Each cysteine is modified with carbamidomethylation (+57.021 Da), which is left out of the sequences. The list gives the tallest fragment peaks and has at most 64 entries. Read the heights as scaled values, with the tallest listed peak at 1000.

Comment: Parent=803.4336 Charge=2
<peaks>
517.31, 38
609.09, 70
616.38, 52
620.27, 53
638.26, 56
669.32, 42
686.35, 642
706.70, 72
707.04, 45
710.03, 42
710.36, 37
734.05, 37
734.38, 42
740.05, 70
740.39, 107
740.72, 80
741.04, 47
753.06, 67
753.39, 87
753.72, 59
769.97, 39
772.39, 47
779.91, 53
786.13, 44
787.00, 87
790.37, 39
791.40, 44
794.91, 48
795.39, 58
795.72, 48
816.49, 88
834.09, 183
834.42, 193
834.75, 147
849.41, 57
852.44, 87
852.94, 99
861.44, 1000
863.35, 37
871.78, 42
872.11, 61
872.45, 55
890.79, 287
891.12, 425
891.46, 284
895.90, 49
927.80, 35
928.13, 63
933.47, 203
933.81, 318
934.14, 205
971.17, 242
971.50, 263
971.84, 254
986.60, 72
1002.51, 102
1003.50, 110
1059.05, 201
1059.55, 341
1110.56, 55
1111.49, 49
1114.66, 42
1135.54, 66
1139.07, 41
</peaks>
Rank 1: YAQEQGITVVIATGR 0.90
Formula: C70H116N20O23
Calculated monoisotopic mass: 1604.8522 Da
Error: +0.3 ppm
Measured neutral mass: 1604.853 Da
Residues the ladder does not order: Y1-E4, G6-I7, T8-V9, I11-R15
Assignments:
517.31  y5+
616.38  y6+
620.27  b5+
790.37  b7+
816.49  y8+
986.60  y10+
1114.66  y11+

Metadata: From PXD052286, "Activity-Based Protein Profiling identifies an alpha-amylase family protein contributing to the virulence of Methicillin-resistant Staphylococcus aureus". The sample is from Staphylococcus aureus. Experimental condition: strain: USA300 JE2; material: cells; medium: tryptic soy agar with 100 mM MgCl2; time: 24 h growth; extract: streptavidin enrichment of probe-labelled proteins. The digesting enzyme was trypsin. Acquisition details: instrument LTQ Orbitrap, fragmentation CID.